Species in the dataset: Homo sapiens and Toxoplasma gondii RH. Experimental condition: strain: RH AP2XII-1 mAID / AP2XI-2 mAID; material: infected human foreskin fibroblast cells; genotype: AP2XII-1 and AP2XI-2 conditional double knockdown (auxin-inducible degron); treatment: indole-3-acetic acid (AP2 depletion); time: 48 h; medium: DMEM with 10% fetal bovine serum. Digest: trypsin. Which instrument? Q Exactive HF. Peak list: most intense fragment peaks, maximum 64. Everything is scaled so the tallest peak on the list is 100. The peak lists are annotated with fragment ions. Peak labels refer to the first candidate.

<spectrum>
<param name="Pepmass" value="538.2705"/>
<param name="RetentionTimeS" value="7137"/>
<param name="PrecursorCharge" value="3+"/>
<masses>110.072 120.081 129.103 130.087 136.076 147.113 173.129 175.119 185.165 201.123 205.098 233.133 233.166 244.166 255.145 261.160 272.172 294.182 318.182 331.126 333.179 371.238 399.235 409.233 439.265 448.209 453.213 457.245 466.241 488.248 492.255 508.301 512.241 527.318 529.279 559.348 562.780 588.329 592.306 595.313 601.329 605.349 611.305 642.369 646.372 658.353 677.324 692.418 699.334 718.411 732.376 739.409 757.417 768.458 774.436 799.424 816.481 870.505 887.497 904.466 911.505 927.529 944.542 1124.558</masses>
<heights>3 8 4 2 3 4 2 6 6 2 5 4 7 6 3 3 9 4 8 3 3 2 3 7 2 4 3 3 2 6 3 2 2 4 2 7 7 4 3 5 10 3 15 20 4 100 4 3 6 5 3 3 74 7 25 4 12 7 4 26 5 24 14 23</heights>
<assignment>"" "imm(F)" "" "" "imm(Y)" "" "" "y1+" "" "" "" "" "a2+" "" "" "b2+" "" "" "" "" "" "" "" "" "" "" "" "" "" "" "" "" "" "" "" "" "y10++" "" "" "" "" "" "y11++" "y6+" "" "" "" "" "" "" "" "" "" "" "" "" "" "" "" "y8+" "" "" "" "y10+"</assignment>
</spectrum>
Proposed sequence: LFMPGYFDGKNPAR
Confidence: good, 95%
Modifications: none
Mass error: +1.8 ppm
Bonds covered: 6 of 13
Observed mass: 1611.790 Da
Probable second peptide in the scan: FGLVGLSEPR (2+, m/z 537.80): 205.098 -> b2+, 272.172 -> y2+, 318.182 -> b3+, 488.248 -> y4+, 601.329 -> y5+, 658.353 -> y6+, 757.417 -> y7+, 870.505 -> y8+, 927.529 -> y9+